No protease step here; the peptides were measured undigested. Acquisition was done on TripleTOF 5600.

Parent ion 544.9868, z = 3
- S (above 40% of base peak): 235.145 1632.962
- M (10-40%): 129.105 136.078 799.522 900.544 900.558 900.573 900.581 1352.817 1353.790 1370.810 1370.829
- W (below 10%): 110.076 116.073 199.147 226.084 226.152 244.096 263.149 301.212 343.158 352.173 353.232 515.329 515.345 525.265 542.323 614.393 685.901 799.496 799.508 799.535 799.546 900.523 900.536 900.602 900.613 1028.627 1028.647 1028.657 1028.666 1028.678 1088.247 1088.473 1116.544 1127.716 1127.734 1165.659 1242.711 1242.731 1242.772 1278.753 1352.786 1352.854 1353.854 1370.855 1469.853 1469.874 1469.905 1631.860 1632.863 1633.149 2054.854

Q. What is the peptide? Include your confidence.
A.
* YVQDVKTGKVRAVIG: 99%

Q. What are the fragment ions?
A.
136.078 → immonium Y
235.145 → a2
263.149 → b2
343.158 → int VQD
515.329 → y5
614.393 → y6
685.901 → y13²⁺
799.508 → y8
900.558 → y9
1028.657 → y10
1127.734 → y11
1242.772 → y12
1352.786 → y13-H2O
1353.790 → y13-NH3
1370.810 → y13
1469.874 → y14